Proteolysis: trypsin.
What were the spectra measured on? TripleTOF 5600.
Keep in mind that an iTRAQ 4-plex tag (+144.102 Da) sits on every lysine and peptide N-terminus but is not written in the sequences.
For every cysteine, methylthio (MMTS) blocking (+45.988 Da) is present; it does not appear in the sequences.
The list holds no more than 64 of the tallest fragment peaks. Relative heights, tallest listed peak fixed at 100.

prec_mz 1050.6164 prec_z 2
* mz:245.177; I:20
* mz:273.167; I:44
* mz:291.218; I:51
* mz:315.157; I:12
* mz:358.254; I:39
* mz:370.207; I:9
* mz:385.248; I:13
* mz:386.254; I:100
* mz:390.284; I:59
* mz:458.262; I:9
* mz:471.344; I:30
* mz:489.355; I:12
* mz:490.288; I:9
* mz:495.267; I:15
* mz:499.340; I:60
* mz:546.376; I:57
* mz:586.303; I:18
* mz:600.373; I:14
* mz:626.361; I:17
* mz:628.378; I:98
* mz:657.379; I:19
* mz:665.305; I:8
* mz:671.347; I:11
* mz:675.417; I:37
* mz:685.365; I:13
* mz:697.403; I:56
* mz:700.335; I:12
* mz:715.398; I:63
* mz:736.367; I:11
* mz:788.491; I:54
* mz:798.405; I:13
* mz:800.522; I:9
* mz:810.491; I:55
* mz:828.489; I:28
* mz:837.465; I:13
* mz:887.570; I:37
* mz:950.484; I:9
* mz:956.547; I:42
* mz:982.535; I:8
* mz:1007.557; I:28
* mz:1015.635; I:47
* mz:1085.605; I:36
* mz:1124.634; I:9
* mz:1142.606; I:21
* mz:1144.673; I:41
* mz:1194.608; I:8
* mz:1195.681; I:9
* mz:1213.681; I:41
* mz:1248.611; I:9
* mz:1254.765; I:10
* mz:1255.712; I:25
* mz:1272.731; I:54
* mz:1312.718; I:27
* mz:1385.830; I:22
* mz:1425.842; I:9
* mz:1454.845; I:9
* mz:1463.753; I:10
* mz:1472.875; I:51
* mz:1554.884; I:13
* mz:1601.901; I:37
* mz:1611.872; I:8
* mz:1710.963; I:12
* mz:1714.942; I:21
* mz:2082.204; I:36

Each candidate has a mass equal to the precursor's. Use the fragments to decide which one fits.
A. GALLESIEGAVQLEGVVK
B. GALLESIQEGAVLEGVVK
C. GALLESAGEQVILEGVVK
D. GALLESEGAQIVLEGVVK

Answer: B
Matching the b and y ions to the spectrum gives 21 for A, 25 for B, 17 for C and 19 for D.

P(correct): 99%
Peak annotations: 291.218 is y_1, 390.284 is y_2, 489.355 is y_3, 546.376 is y_4, 675.417 is y_5, 788.491 is y_6, 887.570 is y_7, 1015.635 is y_9, 1144.673 is y_10, 1272.731 is y_11, 1385.830 is y_12, 1601.901 is y_14, 1714.942 is y_15, 273.167 is b_2, 386.254 is b_3, 499.340 is b_4, 628.378 is b_5, 715.398 is b_6, 828.489 is b_7, 956.547 is b_8, 1085.605 is b_9, 1142.606 is b_10, 1312.718 is b_12, 1611.872 is b_15, 1710.963 is b_16, 471.344 is y_3-H2O, 1255.712 is y_11-NH3, 1454.845 is y_13-H2O, 697.403 is b_6-H2O, 810.491 is b_7-H2O, 245.177 is a_2, 358.254 is a_3